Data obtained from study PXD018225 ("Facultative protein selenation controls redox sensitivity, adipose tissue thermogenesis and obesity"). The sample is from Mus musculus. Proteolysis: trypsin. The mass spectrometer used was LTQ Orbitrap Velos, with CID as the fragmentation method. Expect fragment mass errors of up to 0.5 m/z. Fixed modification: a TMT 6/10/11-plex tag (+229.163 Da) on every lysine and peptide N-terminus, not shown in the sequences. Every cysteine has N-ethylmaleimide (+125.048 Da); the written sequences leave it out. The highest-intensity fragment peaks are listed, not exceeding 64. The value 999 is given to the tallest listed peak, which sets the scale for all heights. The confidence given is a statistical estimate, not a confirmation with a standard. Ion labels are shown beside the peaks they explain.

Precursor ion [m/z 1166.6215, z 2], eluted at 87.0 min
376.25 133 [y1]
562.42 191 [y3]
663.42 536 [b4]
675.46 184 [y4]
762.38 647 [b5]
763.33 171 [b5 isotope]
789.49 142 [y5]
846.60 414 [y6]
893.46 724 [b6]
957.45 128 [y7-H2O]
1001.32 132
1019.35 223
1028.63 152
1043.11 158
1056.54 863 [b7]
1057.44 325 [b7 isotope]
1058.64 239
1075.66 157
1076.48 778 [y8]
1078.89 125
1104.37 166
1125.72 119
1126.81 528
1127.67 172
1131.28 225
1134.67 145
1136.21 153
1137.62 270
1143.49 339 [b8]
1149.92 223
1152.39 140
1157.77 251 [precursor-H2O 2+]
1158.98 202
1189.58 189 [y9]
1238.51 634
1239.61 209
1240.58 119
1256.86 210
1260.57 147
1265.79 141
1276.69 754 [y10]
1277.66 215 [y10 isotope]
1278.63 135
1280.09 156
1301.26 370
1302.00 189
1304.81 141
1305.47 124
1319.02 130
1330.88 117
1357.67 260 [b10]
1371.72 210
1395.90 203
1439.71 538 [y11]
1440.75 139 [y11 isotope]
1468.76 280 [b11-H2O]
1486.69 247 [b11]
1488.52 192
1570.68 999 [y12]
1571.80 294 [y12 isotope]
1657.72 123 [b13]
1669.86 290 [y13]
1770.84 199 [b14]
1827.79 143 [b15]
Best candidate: AFSQVMYSITEGNIGEK - 99%
PTMs: only the fixed ones | Calculated monoisotopic mass: 2331.2186 Da | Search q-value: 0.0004 | Observed mass: 2331.228 Da